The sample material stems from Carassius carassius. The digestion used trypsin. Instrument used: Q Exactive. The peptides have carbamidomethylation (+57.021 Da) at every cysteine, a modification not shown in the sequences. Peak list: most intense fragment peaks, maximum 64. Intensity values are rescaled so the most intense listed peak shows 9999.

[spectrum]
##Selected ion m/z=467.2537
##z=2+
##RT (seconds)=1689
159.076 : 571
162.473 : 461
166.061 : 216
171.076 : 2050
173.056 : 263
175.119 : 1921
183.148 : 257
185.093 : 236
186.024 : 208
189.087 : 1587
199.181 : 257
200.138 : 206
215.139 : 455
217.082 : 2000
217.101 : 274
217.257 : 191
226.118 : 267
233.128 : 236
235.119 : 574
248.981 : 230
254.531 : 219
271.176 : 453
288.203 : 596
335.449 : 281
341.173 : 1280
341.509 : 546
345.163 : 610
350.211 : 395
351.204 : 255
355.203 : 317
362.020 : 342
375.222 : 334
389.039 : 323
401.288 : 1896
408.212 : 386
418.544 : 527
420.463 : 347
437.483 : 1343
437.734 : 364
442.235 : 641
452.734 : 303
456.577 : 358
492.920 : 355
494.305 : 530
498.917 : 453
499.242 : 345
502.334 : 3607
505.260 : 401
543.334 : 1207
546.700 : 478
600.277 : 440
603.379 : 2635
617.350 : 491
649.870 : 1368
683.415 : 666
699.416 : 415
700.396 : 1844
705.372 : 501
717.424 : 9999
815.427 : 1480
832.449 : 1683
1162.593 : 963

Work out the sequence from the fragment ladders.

With a charge of 2+, the precursor at m/z 467.2537 amounts to 932.493 Da as a neutral molecule.

With water plus a proton (19.018) as the starting point, the y ladder from the C-terminus reads:
y1 175.119: +156.101 = R
y2 288.203: +113.084 = L/I
y3 401.288: +113.085 = L/I
y4 502.334: +101.046 = T
y5 603.379: +101.045 = T
y6 717.424: +114.045 = N
y7 832.449: +115.025 = D
Interval from the last y ion to the full peptide (MH+): 101.05 = T

TDNTTLLR, calculated mass 932.493 Da, is the peptide that was matched. These steps cannot tell L from I.

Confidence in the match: secure
Ions assigned: 175.12 (y1) | 288.20 (y2) | 401.29 (y3) | 502.33 (y4) | 603.38 (y5) | 717.42 (y6) | 832.45 (y7) | 217.08 (b2) | 271.18 (y2-NH3) | 699.42 (y6-H2O) | 700.40 (y6-NH3) | 350.21 (y6-H2O++) | 815.43 (y7-NH3) | 408.21 (y7-NH3++) | 189.09 (a2) | 215.14 (int. TL)